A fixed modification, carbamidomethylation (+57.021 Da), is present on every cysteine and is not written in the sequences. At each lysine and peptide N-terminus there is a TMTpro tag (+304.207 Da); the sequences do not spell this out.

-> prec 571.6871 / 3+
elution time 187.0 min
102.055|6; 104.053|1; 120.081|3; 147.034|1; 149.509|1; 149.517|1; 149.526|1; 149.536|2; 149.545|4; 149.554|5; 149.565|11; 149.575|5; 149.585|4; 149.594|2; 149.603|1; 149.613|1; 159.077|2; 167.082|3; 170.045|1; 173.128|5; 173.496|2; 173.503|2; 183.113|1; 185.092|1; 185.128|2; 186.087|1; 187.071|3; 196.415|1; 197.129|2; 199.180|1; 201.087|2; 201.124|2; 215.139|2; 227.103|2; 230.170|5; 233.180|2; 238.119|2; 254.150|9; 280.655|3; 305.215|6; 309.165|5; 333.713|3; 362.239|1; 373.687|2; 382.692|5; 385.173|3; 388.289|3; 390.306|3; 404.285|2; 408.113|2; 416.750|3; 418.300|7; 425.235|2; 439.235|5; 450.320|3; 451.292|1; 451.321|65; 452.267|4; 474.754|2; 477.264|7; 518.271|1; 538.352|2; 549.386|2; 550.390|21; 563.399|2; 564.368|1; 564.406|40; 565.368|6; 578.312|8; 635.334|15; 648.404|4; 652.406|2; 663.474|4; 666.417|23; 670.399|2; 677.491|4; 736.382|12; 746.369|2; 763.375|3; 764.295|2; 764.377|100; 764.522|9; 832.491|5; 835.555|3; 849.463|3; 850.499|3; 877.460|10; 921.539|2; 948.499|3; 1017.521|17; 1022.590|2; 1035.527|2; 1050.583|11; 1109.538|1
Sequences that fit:
#1 IFTPSAEIVK | 99%
Modified residues: only the fixed ones; Molecular formula: C68[13C]14H135N13[15N]4O21; Calculated mass: 1712.0370 Da; Precursor mass error: +1.5 ppm; Intensity explained: 31%; Bond coverage: 8 of 9; Observed mass: 1712.039 Da; Residues whose order the peaks leave open: P4-S5
Fragment matches: imm E (102.055); imm F (120.081); intact tag (305.215); int PSAE (385.173); a1 (390.306); b1 (418.300); y1 (451.321); y2 (550.390); b2 (565.368); b3-H2O (648.404); y3 (663.474); b3 (666.417); b5-H2O (832.491); b5 (850.499); b6 (921.539); a7 (1022.590); b7 (1050.583)
Likely co-fragmented peptide: GDTGEIASLLK/3 at m/z 571.34, with b2 (477.264); y2 (564.406); b3 (578.312); b4 (635.334); y3 (677.491); b5 (764.377); y4 (764.522); y5 (835.555); b6 (877.460); b7 (948.499); b8 (1035.527)

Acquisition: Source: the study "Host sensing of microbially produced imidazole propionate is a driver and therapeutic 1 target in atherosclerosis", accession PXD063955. organism=Mus musculus. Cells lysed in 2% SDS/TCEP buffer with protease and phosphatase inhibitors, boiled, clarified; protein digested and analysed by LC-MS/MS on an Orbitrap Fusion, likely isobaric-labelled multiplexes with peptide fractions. The protease used was trypsin. The measurements used Orbitrap Fusion as the mass spectrometer and HCD for fragmentation.